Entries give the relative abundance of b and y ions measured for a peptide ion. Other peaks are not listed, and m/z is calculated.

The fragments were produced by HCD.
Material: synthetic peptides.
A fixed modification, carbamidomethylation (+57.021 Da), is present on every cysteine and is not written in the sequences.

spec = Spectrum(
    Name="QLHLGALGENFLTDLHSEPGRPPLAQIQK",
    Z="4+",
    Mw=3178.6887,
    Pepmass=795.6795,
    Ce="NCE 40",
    mass_to_charge=np.array([147.113, 242.150, 275.171, 294.179, 379.209, 388.255, 460.253, 492.293, 549.314, 590.809, 602.862, 620.352, 710.899, 779.428, 790.457, 894.541, 919.500, 1033.542, 1204.716, 1420.791]),
    ab=np.array([91, 69, 28, 13, 100, 12, 13, 28, 18, 11, 12, 30, 12, 17, 11, 19, 18, 32, 39, 37]),
    ion=["y1", "b2", "y2", "y5++", "b3", "y3", "b9++", "b4", "b5", "b11++", "y11++", "b6", "y13++", "y14++", "b8", "y8", "b9", "b10", "y11", "y13"]
)

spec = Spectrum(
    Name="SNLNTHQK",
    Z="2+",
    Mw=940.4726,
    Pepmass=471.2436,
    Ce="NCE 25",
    mass_to_charge=np.array([147.113, 202.082, 275.171, 314.164, 315.166, 370.706, 412.230, 427.728, 429.209, 513.278, 530.257, 627.321, 667.316, 740.405, 795.374]),
    ab=np.array([13, 100, 22, 1, 15, 29, 15, 27, 4, 26, 4, 73, 13, 80, 11]),
    ion=["y1", "b2", "y2", "y5++", "b3", "y6++", "y3", "y7++", "b4", "y4", "b5", "y5", "b6", "y6", "b7"]
)

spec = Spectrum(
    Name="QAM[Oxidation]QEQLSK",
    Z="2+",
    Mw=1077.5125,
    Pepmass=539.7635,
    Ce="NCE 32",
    mass_to_charge=np.array([147.113, 200.103, 234.145, 347.138, 347.229, 440.216, 475.287, 604.330, 732.389, 879.424, 950.461]),
    ab=np.array([53, 17, 100, 26, 37, 18, 27, 43, 43, 30, 11]),
    ion=["y1", "b2", "y2", "b3", "y3", "y7++", "y4", "y5", "y6", "y7", "y8"]
)

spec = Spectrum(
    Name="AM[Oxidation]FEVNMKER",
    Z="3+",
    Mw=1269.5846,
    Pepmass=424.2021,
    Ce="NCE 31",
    mass_to_charge=np.array([175.119, 219.080, 282.152, 304.162, 339.174, 388.708, 432.257, 453.229, 526.763, 563.297, 600.281, 677.340, 776.408, 905.451]),
    ab=np.array([62, 16, 11, 42, 15, 39, 54, 21, 43, 48, 5, 82, 100, 35]),
    ion=["y1", "b2", "y4++", "y2", "y5++", "y6++", "y3", "y7++", "y8++", "y4", "y9++", "y5", "y6", "y7"]
)

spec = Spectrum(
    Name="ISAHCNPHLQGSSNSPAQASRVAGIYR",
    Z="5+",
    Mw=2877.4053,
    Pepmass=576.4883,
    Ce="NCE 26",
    mass_to_charge=np.array([175.119, 201.123, 338.182, 374.212, 409.219, 430.242, 451.266, 459.206, 459.253, 461.267, 496.785, 508.288, 530.907, 560.815, 569.250, 579.325, 579.777, 596.333, 608.288, 644.860, 651.804, 653.303, 682.313, 683.293, 688.376, 695.320, 734.347, 752.341, 780.346, 788.913, 795.858, 879.902, 917.405, 1030.489, 1158.547]),
    ab=np.array([4, 2, 1, 2, 2, 48, 2, 3, 7, 8, 24, 4, 9, 70, 1, 2, 5, 45, 5, 100, 7, 2, 2, 2, 7, 9, 1, 37, 2, 2, 26, 2, 2, 2, 1]),
    ion=["y1", "b2", "y2", "y10+++", "b4", "y12+++", "y3", "b8++", "y13+++", "y8++", "y9++", "y4", "b15+++", "y10++", "b5", "y5", "b10++", "y11++", "b11++", "y12++", "b12++", "b19+++", "b20+++", "b6", "y13++", "b13++", "b21+++", "b14++", "b7", "y15++", "b15++", "b17++", "b8", "b9", "b10"]
)

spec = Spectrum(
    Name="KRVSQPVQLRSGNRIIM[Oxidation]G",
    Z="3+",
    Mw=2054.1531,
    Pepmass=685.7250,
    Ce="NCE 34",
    mass_to_charge=np.array([223.075, 285.203, 300.185, 348.711, 398.245, 449.243, 462.275, 596.867, 599.362, 680.380, 725.916, 728.906, 836.452, 863.440, 885.986, 923.542]),
    ab=np.array([30, 26, 7, 25, 28, 8, 21, 30, 53, 100, 21, 18, 21, 18, 45, 38]),
    ion=["y2", "b2", "b5++", "b6++", "b7++", "y4", "b8++", "b10++", "b5", "y12++", "b13++", "y13++", "y15++", "y8", "y16++", "b8"]
)

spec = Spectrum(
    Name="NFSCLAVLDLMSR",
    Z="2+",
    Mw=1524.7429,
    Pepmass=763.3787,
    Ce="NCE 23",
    mass_to_charge=np.array([262.119, 262.151, 393.191, 506.276, 621.302, 622.265, 632.823, 693.302, 734.387, 792.371, 833.455, 904.492, 1017.576, 1177.607, 1264.639]),
    ab=np.array([71, 22, 15, 16, 46, 17, 22, 29, 90, 26, 82, 100, 50, 32, 96]),
    ion=["b2", "y2", "y3", "y4", "y5", "b5", "y11++", "b6", "y6", "b7", "y7", "y8", "y9", "y10", "y11"]
)

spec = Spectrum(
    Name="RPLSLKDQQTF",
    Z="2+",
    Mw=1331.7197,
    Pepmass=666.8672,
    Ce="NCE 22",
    mass_to_charge=np.array([166.086, 254.161, 267.134, 367.245, 395.193, 454.277, 469.775, 523.251, 533.804, 584.328, 695.456, 766.373, 810.483, 938.542, 1066.600, 1079.573, 1176.626]),
    ab=np.array([3, 11, 11, 7, 6, 5, 5, 10, 50, 100, 19, 6, 28, 17, 11, 8, 9]),
    ion=["y1", "b2", "y2", "b3", "y3", "b4", "b8++", "y4", "b9++", "b10++", "b6", "y6", "b7", "b8", "b9", "y9", "y10"]
)

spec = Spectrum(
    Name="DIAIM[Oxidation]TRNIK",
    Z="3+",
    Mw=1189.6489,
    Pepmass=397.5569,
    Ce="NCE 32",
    mass_to_charge=np.array([147.113, 229.118, 260.197, 265.674, 300.155, 316.198, 374.240, 389.716, 446.258, 481.776, 530.341, 631.389, 778.424, 817.424, 891.508]),
    ab=np.array([100, 34, 16, 3, 3, 4, 5, 39, 75, 85, 11, 49, 75, 5, 4]),
    ion=["y1", "b2", "y2", "y4++", "b3", "y5++", "y3", "y6++", "y7++", "y8++", "y4", "y5", "y6", "b7", "y7"]
)

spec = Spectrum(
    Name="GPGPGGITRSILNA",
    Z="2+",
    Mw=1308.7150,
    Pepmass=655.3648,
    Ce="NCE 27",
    mass_to_charge=np.array([155.081, 204.098, 212.103, 309.156, 317.182, 366.177, 423.199, 440.735, 497.277, 536.283, 549.817, 553.819, 578.328, 610.841, 626.854, 637.330, 673.399, 774.447, 793.432, 880.464, 887.531, 944.552, 993.548, 1001.574, 1098.627, 1106.632, 1155.648]),
    ab=np.array([33, 55, 22, 5, 36, 24, 11, 6, 41, 8, 100, 46, 32, 78, 43, 21, 11, 32, 8, 8, 12, 24, 47, 22, 20, 24, 59]),
    ion=["b2", "y2", "b3", "b4", "y3", "b5", "b6", "b10++", "b11++", "b7", "y11++", "b12++", "y12++", "b13++", "y13++", "b8", "y6", "y7", "b9", "b10", "y8", "y9", "b11", "y10", "y11", "b12", "y12"]
)

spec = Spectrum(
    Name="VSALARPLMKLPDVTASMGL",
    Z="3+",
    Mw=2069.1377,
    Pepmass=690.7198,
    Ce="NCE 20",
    mass_to_charge=np.array([132.102, 187.108, 189.123, 258.145, 320.164, 371.229, 407.196, 442.266, 478.233, 534.323, 579.281, 590.865, 598.367, 639.392, 678.349, 696.905, 746.439, 796.963, 808.504, 814.947, 832.482, 850.465, 875.998, 890.429, 907.007, 939.544, 941.518, 942.526, 970.029, 986.042, 1003.513, 1067.639, 1180.724]),
    ab=np.array([32, 13, 100, 3, 24, 3, 11, 2, 4, 1, 3, 7, 15, 1, 1, 2, 11, 11, 5, 3, 29, 12, 73, 3, 7, 11, 90, 82, 68, 13, 1, 1, 1]),
    ion=["y1", "b2", "y2", "b3", "y3", "b4", "y4", "b5", "y5", "b10++", "y6", "b11++", "b6", "b12++", "y7", "b13++", "b14++", "b15++", "b8", "y15++", "b16++", "y16++", "b17++", "y9", "y17++", "b9", "b18++", "y18++", "b19++", "y19++", "y10", "b10", "b11"]
)